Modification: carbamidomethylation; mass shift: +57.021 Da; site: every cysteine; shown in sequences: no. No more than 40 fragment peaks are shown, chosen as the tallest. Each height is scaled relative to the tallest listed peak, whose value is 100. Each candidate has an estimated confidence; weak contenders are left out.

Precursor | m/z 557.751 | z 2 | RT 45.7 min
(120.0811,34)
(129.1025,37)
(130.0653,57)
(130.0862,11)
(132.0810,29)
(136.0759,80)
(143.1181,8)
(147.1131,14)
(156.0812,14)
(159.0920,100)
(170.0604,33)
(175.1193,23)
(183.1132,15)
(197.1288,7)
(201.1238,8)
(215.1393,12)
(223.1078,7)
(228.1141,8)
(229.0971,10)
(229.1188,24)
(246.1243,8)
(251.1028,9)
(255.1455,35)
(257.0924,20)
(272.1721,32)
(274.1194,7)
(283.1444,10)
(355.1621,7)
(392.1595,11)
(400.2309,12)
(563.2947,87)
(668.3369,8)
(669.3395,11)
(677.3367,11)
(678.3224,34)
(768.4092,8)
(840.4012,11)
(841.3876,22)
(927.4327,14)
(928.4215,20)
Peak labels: 136.0759 Y immonium, 159.0920 W immonium, 175.1193 y1, 223.1078 int SY-CO, 246.1243 a2, 251.1028 int SY, 255.1455 y2-NH3, 272.1721 y2, 274.1194 b2, 400.2309 y3, 563.2947 y4, 678.3224 y5, 841.3876 y6, 928.4215 y7
Proposed peptides:
1. WSYN(deam)YQPR (near certain, 99%)
Cleavages seen: 7 of 7; Protein: Oligopeptide/dipeptide ABC transporter, periplasmic peptide-binding protein, putative (TDE_0985, Q73P15); Protein's organism: Treponema denticola; Precursor neutral mass: 1113.487 Da; Order not fixed by the main ion series: none

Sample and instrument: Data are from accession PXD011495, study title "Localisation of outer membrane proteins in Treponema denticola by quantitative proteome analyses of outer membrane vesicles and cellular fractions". Sample species: Treponema denticola ATCC 35405. Sample details: strain: ATCC 35405. Digestion enzyme: trypsin. MS/MS on Q Exactive, fragmentation by HCD.